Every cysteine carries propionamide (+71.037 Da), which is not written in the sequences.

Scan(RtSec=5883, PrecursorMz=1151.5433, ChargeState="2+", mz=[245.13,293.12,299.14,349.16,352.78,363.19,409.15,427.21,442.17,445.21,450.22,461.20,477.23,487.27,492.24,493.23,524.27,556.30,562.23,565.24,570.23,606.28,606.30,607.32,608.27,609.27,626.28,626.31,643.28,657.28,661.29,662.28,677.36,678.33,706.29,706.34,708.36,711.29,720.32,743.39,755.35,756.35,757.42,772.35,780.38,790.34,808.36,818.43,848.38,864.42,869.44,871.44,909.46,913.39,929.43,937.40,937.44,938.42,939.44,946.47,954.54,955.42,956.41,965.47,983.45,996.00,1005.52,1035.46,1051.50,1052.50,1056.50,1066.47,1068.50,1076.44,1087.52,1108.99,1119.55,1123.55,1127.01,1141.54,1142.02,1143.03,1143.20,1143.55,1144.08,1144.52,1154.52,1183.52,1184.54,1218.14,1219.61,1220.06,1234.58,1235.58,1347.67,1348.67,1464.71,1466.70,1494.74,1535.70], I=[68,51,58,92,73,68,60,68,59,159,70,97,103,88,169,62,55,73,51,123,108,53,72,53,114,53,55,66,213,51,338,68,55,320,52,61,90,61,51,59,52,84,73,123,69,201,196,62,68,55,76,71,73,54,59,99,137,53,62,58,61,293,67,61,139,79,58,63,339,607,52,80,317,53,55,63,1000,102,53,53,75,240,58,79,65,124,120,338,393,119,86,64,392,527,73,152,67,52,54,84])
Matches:
1. EAPFSEFFLDPGTSVLDTCR	very strong, 99%
Mods: only the fixed ones; Mass error: +4.2 ppm; Share of listed intensity explained: 48%; Protein: Tyrosine--tRNA ligase, mitochondrial (YARS2, Q9Y2Z4); Location: 395-414; Organism: Homo sapiens; Neutral mass: 2301.072 Da; Residues the ladder does not order: E1-A2, P3-F4, S5-E6, P11-G12, S14-V15, C19-R20
Annotation: y2 at 349.16 | b4 at 445.21 | y3 at 450.22 | internal-PFSE at 461.20 | y4 at 565.24 | internal-PFSEF at 608.27 | y11-17^2+ at 609.27 | b6-18 at 643.28 | b6 at 661.29 | y5 at 678.33 | b7-18 at 790.34 | b7 at 808.36 | y7 at 864.42 | y16^2+ at 929.43 | b8-18 at 937.40 | b8 at 955.42 | y8 at 965.47 | y18^2+ at 1051.50 | b9 at 1068.50 | y10 at 1119.55 | prec-17^2+ at 1143.03 | b10 at 1183.52 | y11 at 1234.58 | y11 iso1 at 1235.58 | y12 at 1347.67 | y13 at 1494.74

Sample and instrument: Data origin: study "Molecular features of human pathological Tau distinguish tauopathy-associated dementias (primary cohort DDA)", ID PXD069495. The sample analysed here came from Homo sapiens. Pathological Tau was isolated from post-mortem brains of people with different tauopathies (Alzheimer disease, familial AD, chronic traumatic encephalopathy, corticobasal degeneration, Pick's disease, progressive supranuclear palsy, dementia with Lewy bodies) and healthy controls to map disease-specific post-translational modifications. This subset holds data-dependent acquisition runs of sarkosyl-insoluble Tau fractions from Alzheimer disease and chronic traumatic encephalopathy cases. Sample conditions: material: cerebral cortex; clinical group: chronic traumatic encephalopathy; extract: sarkosyl-insoluble fraction. Proteins were digested with trypsin. Mass spectrometer: timsTOF Pro.